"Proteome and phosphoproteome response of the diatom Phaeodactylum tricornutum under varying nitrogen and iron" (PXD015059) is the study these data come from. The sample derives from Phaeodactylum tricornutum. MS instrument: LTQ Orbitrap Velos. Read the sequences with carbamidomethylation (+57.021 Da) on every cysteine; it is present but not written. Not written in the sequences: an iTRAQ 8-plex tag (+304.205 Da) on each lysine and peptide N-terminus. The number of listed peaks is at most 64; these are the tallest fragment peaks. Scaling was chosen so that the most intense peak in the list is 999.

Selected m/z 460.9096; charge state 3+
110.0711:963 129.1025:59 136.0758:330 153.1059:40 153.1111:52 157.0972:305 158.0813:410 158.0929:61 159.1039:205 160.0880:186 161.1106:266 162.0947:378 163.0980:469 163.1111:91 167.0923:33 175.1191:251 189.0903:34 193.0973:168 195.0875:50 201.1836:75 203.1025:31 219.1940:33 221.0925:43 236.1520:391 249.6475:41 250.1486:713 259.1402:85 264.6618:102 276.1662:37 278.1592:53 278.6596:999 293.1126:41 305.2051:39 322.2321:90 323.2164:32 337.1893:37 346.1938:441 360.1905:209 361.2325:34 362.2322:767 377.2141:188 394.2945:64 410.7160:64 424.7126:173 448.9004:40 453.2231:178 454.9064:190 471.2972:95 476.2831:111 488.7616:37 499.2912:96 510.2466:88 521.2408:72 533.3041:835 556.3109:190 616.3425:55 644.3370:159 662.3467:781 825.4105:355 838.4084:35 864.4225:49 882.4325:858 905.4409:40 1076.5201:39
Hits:
1) GHGYEGVTTR (confidence 0.99)
PTMs: only the fixed ones | Molecular formula: C52[13C]7H93N18[15N]O19 | Calculated monoisotopic mass: 1379.7100 Da | Precursor error: -2.2 ppm | Share of listed intensity explained: 71% | Precursor neutral mass: 1379.707 Da
Fragment assignments:
m/z 278.6596: b3²⁺
m/z 110.0711: imm H
m/z 882.4325: y8
m/z 533.3041: y5
m/z 662.3467: y6
m/z 362.2322: b1
m/z 250.1486: b2²⁺
m/z 825.4105: y7
m/z 136.0758: imm Y
m/z 157.0972: internal GV
m/z 175.1191: y1
m/z 360.1905: b4²⁺
m/z 454.9064: prec-H2O³⁺
m/z 556.3109: b3
m/z 377.2141: y3
m/z 453.2231: b6²⁺
m/z 424.7126: b5²⁺
m/z 193.0973: internal GY-CO
m/z 644.3370: y6-H2O
m/z 476.2831: y4
m/z 499.2912: b2
m/z 471.2972: a2
m/z 510.2466: y9²⁺
m/z 259.1402: y2-NH3
m/z 158.0929: y1-NH3
m/z 129.1025: internal GV-CO
m/z 195.0875: internal HG
m/z 864.4225: y8-H2O
m/z 221.0925: internal GY
m/z 293.1126: internal YE
m/z 905.4409: b6
m/z 276.1662: y2
m/z 167.0923: internal HG-CO
m/z 203.1025: internal TT